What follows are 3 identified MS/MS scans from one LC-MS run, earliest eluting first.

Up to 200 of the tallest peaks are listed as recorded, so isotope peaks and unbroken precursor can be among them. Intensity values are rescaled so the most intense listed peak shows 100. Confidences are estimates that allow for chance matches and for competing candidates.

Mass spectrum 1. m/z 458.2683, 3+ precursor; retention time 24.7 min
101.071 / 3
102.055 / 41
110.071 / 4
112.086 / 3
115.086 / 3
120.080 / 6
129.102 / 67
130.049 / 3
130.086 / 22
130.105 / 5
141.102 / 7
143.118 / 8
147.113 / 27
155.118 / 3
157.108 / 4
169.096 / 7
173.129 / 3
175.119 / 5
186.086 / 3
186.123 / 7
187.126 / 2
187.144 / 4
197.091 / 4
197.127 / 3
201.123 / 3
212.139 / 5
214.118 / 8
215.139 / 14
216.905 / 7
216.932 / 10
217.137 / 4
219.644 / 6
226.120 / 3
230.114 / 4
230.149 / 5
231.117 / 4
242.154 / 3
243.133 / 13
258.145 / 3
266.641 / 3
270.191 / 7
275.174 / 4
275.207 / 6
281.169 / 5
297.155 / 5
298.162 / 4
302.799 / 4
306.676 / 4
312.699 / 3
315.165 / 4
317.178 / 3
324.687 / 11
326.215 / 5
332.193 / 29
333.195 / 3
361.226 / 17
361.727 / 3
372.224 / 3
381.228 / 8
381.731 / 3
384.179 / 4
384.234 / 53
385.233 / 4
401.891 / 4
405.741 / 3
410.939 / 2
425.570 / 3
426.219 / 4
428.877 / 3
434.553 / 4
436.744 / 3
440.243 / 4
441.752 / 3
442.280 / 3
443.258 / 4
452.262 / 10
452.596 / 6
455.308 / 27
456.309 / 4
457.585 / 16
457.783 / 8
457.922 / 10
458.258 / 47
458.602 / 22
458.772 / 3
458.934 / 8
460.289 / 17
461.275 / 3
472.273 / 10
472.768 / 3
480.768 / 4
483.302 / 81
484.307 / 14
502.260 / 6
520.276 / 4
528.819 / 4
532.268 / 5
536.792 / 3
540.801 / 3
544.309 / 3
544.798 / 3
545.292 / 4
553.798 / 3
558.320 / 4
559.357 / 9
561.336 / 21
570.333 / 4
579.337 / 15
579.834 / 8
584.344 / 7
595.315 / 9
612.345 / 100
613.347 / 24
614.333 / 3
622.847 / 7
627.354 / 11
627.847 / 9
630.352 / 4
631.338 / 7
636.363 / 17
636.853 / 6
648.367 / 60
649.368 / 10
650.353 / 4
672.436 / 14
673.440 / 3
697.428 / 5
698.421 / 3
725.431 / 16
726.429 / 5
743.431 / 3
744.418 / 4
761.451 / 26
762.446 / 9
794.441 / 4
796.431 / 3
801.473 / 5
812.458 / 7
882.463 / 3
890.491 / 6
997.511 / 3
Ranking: {"RINVELSTKGQK": 0.99}
Peak annotations:
imm(Q) 101.07
imm(E) 102.06
imm(R-NH3) 112.09
y1-H2O 129.10
y1-NH3 130.09
y1-H2O M+1 130.11
y1 147.11
internal LS-CO 173.13
internal GQ 186.09
internal KG 186.12
internal KG M+1 187.13
internal LS 201.12
internal TK-H2O 212.14
internal NV 214.12
internal EL-CO 215.14
internal TK 230.15
b4 2+ 242.15
internal EL 243.13
y2-NH3 258.15
b2 270.19
y2 275.17
y5 2+ 281.17
b5 2+ 306.68
y3-NH3 315.17
y6 2+ 324.69
y3 332.19
y3 M+1 333.20
y7-H2O 2+ 372.22
y7 2+ 381.23
y7 2+ M+1 381.73
b3 384.23
y8-H2O 2+ 436.74
y4-NH3 443.26
prec-H2O 3+ 452.26
prec-H2O 3+ M+1 452.60
a4 455.31
a4 M+1 456.31
y4 460.29
b4 483.30
b4 M+1 484.31
y5-NH3 544.31
y5 561.34
b5-NH3 595.32
b5 612.35
b5 M+1 613.35
y6-H2O 630.35
y6-NH3 631.34
y6 648.37
y6 M+1 649.37
b6 725.43
b6 M+1 726.43
y7-H2O 743.43
y7-NH3 744.42
y7 761.45
b7 812.46
y8 890.49

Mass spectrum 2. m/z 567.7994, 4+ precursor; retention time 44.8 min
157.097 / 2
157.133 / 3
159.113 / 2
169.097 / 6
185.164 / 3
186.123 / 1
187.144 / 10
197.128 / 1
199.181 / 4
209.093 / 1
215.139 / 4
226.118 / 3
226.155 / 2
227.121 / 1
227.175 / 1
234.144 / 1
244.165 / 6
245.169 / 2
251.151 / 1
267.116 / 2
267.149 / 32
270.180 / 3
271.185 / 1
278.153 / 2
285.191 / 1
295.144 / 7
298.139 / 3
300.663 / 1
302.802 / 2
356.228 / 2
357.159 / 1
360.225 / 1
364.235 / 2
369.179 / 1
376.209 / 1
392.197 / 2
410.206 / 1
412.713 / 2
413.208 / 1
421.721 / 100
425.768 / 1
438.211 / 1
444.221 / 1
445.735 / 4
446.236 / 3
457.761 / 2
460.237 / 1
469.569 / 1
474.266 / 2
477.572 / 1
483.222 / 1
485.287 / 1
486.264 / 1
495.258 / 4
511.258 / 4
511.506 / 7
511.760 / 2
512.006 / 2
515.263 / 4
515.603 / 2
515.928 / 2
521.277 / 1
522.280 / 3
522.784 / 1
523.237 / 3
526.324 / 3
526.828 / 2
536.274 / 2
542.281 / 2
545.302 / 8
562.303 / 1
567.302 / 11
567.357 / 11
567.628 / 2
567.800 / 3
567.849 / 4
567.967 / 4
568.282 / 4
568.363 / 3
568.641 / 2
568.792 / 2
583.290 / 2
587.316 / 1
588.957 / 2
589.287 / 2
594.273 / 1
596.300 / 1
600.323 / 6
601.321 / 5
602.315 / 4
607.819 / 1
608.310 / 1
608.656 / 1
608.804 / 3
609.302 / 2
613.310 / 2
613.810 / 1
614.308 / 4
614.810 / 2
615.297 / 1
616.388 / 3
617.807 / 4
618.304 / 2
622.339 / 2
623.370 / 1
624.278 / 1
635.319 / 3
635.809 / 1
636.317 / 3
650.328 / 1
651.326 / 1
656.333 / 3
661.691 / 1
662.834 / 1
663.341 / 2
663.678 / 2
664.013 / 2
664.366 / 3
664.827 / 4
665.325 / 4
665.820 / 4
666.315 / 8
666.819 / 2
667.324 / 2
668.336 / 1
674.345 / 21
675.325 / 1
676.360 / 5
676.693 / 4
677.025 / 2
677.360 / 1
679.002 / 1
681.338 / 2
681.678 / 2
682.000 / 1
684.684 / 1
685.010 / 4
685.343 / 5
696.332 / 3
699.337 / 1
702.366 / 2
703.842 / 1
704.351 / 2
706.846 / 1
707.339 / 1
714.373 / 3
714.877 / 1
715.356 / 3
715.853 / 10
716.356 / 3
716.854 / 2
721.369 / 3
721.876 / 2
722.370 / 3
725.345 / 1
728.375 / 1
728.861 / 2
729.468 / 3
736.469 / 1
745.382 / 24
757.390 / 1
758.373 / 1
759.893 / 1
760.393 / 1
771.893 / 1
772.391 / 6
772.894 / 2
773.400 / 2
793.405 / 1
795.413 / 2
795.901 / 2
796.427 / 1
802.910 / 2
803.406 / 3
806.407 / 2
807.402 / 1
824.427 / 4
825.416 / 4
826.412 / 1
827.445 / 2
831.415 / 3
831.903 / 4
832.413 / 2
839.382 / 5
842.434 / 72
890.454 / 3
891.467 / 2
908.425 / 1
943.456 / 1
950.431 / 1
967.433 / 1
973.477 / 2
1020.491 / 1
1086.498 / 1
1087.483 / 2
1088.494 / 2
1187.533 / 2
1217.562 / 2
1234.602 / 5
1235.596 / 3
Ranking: {"ILHGSVGYLTPRSGGHLMNMK": 0.90}
Peak annotations:
a2 199.18
b2 227.18
y2 278.15
b3 364.24
y3 392.20
y8 2+ 444.22
y19 4+ 511.26
y19 4+ M+1 511.51
y19 4+ M+2 511.76
y19 4+ M+3 512.01
y4 523.24
prec 4+ 567.80
y11 2+ 614.31
y11 2+ M+1 614.81
y5 636.32
b7 664.37
y12 2+ 664.83
y12 2+ M+1 665.33
y12 2+ M+2 665.82
y19 3+ 681.34
y19 3+ M+1 681.68
y13 2+ 721.37
y13 2+ M+1 721.88
y14 2+ 802.91
y14 2+ M+1 803.41
b8 827.45
y15 2+ 831.42

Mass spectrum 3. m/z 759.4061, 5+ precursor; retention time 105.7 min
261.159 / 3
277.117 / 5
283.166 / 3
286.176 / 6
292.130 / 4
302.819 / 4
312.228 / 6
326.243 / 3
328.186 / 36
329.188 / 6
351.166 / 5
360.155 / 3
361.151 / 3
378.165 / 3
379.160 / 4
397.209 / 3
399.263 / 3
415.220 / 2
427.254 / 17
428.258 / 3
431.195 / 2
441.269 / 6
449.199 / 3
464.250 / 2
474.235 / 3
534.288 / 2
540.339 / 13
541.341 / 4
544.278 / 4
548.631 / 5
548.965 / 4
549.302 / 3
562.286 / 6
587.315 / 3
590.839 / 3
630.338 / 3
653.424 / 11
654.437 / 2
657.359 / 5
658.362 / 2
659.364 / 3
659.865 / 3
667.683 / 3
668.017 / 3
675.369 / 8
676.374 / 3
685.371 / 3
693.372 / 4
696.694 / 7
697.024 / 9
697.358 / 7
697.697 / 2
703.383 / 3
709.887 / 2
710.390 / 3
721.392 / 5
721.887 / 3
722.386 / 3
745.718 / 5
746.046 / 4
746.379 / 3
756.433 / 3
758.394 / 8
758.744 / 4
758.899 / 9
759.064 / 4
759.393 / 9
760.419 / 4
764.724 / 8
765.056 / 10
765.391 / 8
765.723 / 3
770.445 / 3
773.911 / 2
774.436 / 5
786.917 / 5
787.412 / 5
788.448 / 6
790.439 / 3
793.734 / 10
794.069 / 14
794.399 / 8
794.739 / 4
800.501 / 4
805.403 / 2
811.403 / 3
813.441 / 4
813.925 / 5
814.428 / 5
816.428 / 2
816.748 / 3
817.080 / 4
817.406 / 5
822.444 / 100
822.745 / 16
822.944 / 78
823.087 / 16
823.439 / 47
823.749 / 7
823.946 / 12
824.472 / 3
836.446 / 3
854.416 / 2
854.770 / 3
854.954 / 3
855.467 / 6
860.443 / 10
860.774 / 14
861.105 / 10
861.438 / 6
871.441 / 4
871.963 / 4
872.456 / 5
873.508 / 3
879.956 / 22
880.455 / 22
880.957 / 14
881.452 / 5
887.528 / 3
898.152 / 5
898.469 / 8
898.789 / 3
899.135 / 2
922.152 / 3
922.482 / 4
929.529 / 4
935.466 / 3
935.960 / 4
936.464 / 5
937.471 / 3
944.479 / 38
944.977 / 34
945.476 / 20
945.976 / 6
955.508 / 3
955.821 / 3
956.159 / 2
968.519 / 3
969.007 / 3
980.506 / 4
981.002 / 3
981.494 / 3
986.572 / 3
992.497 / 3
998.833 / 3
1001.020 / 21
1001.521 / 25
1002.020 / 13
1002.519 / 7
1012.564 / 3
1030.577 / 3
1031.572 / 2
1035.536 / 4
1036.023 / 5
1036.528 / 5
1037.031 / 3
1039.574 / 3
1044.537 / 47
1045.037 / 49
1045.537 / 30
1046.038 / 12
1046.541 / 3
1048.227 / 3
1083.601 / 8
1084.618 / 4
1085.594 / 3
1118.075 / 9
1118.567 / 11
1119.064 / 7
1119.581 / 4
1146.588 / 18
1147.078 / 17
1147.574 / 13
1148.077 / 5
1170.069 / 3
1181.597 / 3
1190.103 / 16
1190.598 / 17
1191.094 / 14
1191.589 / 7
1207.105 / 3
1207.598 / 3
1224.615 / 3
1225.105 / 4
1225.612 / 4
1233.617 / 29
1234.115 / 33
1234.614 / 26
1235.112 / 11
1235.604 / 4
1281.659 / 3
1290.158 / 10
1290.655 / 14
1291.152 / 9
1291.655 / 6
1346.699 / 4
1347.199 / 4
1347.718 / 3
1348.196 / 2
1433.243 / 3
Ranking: {"DLVVLLFETALLSSGFSLEDPQTHSNRIYRMIK": 0.99}
Peak annotations:
internal LF 261.16
internal FE 277.12
internal TAL 286.18
internal SGF 292.13
internal LVV 312.23
internal VLL 326.24
b3 328.19
b3 M+1 329.19
internal FET-H2O 360.16
internal FET 378.17
internal SSGF 379.16
a4 399.26
internal ETAL 415.22
b4 427.25
b4 M+1 428.26
b5 540.34
b5 M+1 541.34
y13 3+ 548.63
y13 3+ M+1 548.97
y13 3+ M+2 549.30
y9 2+ 590.84
b6 653.42
y10 2+ 659.36
y10 2+ M+1 659.87
y16 3+ 667.68
y16 3+ M+1 668.02
y5-NH3 693.37
y17 3+ 696.69
y17 3+ M+1 697.02
y17 3+ M+2 697.36
y17 3+ M+3 697.70
y11 2+ 709.89
y11 2+ M+1 710.39
y18 3+ 745.72
y18 3+ M+1 746.05
y18 3+ M+2 746.38
y19 3+ 764.72
y19 3+ M+1 765.06
y19 3+ M+2 765.39
y19 3+ M+3 765.72
y12 2+ 773.91
y20 3+ 793.73
y20 3+ M+1 794.07
y20 3+ M+2 794.40
y20 3+ M+3 794.74
b7 800.50
y13-H2O 2+ 813.44
y13-NH3 2+ 813.93
y13-NH3 2+ M+1 814.43
y13 2+ 822.44
y21 3+ 822.75
y13 2+ M+1 822.94
y13 2+ M+2 823.44
y13 2+ M+3 823.95
y22 3+ 860.44
y22 3+ M+1 860.77
y22 3+ M+2 861.11
y22 3+ M+3 861.44
y14-NH3 2+ 871.44
y14 2+ 879.96
y14 2+ M+1 880.46
y14 2+ M+2 880.96
y14 2+ M+3 881.45
b8 929.53
y15-H2O 2+ 935.47
y15-NH3 2+ 935.96
y15-NH3 2+ M+1 936.46
y15 2+ 944.48
y15 2+ M+1 944.98
y15 2+ M+2 945.48
y15 2+ M+3 945.98
y16-NH3 2+ 992.50
y16 2+ 1001.02
y16 2+ M+1 1001.52
y16 2+ M+2 1002.02
y16 2+ M+3 1002.52
b9-H2O 1012.56
b9 1030.58
b9 M+1 1031.57
y17-H2O 2+ 1035.54
y17-NH3 2+ 1036.02
y17-NH3 2+ M+1 1036.53
y17-NH3 2+ M+2 1037.03
y17 2+ 1044.54
y17 2+ M+1 1045.04
y17 2+ M+2 1045.54
y17 2+ M+3 1046.04
b10-H2O 1083.60
y18 2+ 1118.08
y18 2+ M+1 1118.57
y18 2+ M+2 1119.06
y19 2+ 1146.59
y20-NH3 2+ 1181.60
y20 2+ 1190.10
y20 2+ M+1 1190.60
y20 2+ M+2 1191.09
y20 2+ M+3 1191.59
y21-H2O 2+ 1224.62
y21 2+ 1233.62
y21 2+ M+1 1234.12
y21 2+ M+2 1234.61
y21 2+ M+3 1235.11
y22 2+ 1290.16
y22 2+ M+1 1290.66
y22 2+ M+2 1291.15
y22 2+ M+3 1291.66
y23 2+ 1346.70
y23 2+ M+1 1347.20

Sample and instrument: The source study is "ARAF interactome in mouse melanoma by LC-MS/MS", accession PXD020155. Sample origin: Mus musculus. The study asks which proteins bind ARAF in NRAS-mutated mouse melanoma cells. Endogenous ARAF was immunoprecipitated from ARAF-only cells (BRAF and CRAF double knockout, 5 replicates) and from control cells with shRNA knockdown of ARAF (4 replicates). The immune complexes were compared by label-free quantitative LC-MS/MS. Protease used: trypsin. Acquisition details: instrument Q Exactive HF-X, fragmentation HCD.